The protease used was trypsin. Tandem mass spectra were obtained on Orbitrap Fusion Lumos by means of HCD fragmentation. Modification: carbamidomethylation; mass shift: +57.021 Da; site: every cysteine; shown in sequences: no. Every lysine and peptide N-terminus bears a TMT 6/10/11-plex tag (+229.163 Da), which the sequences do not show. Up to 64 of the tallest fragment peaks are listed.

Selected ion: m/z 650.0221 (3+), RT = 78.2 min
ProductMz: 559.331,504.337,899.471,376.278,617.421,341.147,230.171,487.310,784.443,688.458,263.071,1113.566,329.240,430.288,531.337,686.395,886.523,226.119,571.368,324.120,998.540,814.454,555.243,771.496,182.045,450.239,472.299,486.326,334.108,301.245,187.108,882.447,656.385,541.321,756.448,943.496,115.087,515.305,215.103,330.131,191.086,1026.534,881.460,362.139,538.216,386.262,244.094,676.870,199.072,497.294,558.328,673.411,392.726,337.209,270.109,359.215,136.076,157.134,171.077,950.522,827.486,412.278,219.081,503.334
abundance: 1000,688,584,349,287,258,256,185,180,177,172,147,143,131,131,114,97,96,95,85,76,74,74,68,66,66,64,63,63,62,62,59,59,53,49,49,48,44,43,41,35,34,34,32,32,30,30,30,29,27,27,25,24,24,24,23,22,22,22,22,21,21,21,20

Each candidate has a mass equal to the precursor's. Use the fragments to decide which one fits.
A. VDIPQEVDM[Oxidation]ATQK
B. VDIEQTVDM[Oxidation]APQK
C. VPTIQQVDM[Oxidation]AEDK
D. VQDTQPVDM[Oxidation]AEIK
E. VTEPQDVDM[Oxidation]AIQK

VTEPQDVDM[Oxidation]AIQK, candidate E.

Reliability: 0.99
Labelled peaks: 559.331 -> b3 | 504.337 -> y2 | 899.471 -> b6 | 376.278 -> y1 | 617.421 -> y3 | 341.147 -> int PQD | 230.171 -> cleaved tag | 487.310 -> y2-NH3 | 784.443 -> b5 | 688.458 -> y4 | 263.071 -> int DM[Oxidation] | 1113.566 -> b8 | 329.240 -> b1 | 430.288 -> b2 | 531.337 -> a3 | 886.523 -> y6-CH4SO | 226.119 -> int PQ | 998.540 -> b7 | 555.243 -> int PQDVD | 771.496 -> y5-CH4SO | 486.326 -> y2-H2O | 334.108 -> int DM[Oxidation]A | 301.245 -> a1 | 187.108 -> int DV-CO | 882.447 -> b6-NH3 | 656.385 -> b4 | 541.321 -> b3-H2O | 756.448 -> a5 | 215.103 -> int DV | 330.131 -> int DVD | 191.086 -> int M[Oxidation]A-CO | 881.460 -> b6-H2O | 362.139 -> int VDM[Oxidation] | 244.094 -> int QD | 950.522 -> y6 | 412.278 -> b2-H2O | 219.081 -> int M[Oxidation]A